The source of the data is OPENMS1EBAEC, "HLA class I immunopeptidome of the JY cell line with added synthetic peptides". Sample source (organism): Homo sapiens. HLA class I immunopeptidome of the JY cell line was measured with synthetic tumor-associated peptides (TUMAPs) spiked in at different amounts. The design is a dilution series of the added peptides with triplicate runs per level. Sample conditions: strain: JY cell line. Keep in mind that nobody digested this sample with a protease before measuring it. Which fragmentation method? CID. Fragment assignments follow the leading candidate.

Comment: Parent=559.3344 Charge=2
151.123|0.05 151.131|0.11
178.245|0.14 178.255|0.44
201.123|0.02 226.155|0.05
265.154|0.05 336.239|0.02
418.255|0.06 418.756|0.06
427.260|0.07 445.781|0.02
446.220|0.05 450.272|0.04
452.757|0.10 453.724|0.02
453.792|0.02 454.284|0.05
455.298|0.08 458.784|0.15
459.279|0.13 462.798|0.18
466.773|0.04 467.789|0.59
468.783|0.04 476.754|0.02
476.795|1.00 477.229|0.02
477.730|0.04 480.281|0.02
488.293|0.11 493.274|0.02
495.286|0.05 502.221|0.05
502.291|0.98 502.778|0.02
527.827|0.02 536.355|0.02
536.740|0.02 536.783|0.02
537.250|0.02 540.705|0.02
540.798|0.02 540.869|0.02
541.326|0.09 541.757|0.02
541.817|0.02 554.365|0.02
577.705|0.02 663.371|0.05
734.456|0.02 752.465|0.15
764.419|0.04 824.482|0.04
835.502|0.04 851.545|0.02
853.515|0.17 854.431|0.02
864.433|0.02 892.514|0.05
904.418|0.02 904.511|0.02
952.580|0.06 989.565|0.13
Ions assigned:
| m/z | ion |
|---|---|
| 265.154 | y2 +VF |
| 663.371 | y6 |
| 764.419 | y7 +T |
| 892.514 | y8 +K |
| 989.565 | y9 +P |
| 495.286 | y9^2 |
| 226.155 | b2 +KP |
| 455.298 | b4 +KT |
| 752.465 | b7 +PSL |
| 853.515 | b8 +T |
| 427.260 | b8^2 |
| 952.580 | b9 +V |
| 476.795 | b9^2 |
| 336.239 | b3-H2O |
| 734.456 | b7-H2O |
| 835.502 | b8-H2O |
| 418.255 | b8-H2O^2 |
| 467.789 | b9-H2O^2 |
| 201.123 | int SL |
| 418.756 | b8-H2O^2 13C |
Best match: KPKTPSLTVF
ID confidence: 0.99
Mods: none
Calculated mass: 1116.6543 Da
Precursor mass error: -0.0 ppm
Intensity explained: 46%
Cleavages seen: 7 of 9
Protein match: DNA-directed RNA polymerase II subunit RPB1 (POLR2A, P24928)
Order not fixed by the main ion series: P5-L7